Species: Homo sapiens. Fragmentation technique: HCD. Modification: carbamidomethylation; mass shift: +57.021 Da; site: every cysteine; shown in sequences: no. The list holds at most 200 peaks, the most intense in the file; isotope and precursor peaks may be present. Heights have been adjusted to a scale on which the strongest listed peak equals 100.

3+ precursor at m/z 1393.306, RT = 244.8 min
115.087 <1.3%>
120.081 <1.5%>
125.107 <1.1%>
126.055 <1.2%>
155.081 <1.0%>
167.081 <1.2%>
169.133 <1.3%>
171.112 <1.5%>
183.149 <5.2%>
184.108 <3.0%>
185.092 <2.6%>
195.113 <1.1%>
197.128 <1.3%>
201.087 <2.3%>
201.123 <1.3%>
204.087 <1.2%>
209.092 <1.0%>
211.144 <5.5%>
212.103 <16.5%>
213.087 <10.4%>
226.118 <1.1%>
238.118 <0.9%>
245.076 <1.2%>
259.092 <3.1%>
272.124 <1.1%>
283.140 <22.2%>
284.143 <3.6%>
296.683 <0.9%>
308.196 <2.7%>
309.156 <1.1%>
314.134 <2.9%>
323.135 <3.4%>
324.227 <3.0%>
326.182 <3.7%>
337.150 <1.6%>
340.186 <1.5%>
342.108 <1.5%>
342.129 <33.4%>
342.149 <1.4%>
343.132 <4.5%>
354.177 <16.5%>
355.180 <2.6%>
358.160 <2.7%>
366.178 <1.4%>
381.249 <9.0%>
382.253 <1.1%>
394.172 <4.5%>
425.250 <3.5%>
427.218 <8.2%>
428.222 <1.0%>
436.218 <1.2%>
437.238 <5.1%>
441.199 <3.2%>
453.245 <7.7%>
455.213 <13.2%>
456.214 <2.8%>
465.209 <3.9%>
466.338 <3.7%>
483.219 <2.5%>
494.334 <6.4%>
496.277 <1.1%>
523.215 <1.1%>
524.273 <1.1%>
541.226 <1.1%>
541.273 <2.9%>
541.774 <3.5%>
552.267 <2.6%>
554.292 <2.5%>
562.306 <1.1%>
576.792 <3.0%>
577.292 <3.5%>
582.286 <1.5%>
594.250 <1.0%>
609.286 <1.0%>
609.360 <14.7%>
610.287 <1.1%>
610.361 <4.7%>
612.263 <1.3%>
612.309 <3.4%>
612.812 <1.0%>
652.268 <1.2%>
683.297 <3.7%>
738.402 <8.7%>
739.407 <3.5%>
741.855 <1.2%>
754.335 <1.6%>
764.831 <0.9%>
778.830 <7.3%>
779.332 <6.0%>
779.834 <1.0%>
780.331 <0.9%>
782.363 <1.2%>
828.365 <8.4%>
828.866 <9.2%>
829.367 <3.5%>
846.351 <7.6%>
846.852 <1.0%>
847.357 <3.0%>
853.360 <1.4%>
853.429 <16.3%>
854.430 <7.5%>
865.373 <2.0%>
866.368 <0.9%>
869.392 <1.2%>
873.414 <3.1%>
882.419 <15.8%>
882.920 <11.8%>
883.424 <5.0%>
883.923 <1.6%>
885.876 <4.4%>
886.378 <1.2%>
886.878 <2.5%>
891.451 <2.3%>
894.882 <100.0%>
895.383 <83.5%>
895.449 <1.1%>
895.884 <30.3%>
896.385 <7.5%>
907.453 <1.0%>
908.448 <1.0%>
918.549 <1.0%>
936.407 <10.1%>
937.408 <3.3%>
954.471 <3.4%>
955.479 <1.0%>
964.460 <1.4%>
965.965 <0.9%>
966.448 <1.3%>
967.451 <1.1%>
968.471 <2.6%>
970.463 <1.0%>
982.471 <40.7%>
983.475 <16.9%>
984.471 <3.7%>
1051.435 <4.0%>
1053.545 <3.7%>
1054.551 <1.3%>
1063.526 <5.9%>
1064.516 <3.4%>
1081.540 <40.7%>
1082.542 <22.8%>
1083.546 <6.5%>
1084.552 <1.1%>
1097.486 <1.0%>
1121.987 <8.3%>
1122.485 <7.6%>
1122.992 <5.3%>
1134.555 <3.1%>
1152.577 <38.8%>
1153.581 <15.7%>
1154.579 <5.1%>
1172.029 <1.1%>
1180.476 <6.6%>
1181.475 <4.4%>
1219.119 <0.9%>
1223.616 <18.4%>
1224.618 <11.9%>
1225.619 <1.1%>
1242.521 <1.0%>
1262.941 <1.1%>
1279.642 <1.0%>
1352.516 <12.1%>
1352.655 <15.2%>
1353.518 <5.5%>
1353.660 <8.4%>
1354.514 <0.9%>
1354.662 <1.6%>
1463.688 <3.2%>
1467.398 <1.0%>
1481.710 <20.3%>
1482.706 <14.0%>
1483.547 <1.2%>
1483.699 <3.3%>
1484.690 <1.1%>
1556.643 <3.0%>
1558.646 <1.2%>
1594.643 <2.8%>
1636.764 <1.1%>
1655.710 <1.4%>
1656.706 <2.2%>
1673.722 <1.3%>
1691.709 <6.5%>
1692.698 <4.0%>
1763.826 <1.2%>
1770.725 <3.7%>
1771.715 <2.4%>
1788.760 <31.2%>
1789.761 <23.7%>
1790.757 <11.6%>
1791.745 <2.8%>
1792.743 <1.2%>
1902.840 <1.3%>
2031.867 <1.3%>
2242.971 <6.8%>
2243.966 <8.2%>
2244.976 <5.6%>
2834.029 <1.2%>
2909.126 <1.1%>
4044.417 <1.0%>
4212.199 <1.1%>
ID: [+42.0106]-LGLGIDEDEVAAEEPNAAVPDEIPPLEGDEDASRMEEVD (confidence 0.60)
Precursor neutral mass: 4176.896 Da
Labelled peaks: b2-H2O at 195.11, AAE internal at 272.12, PNA internal at 283.14, PNA internal iso1 at 284.14, b3-H2O at 308.20, EIP internal at 340.19, PDE internal at 342.13, PDE internal iso1 at 343.13, PNAA internal at 354.18, PNAA internal iso1 at 355.18, IDE internal at 358.16, EIPP internal at 437.24, VPDE internal at 441.20, PNAAV internal at 453.25, PDEI internal at 455.21, PDEI internal iso1 at 456.21, PDEIP internal at 552.27, PPLEGD internal at 609.29, y15++ at 846.35, y15++ iso1 at 846.85, y7 at 865.37, y16-H2O++ at 885.88, y16-H2O++ iso1 at 886.38, y16++ at 894.88, y16++ iso1 at 895.38, y16++ iso2 at 895.88, y16++ iso3 at 896.39, y8 at 936.41, y8 iso1 at 937.41, b9-H2O at 966.45, b9-H2O iso1 at 967.45, y9 at 1051.44, y20++ at 1121.99, y20++ iso1 at 1122.49, y20++ iso2 at 1122.99, y10 at 1180.48, y10 iso1 at 1181.48, y12 at 1352.52, y12 iso1 at 1353.52, y12 iso2 at 1354.51, y14 at 1594.64, y15 at 1691.71, y15 iso1 at 1692.70, y16-H2O at 1770.73, y16-H2O iso1 at 1771.72, y16 at 1788.76, y16 iso1 at 1789.76, y16 iso2 at 1790.76, y20 at 2242.97, y20 iso1 at 2243.97, y20 iso2 at 2244.98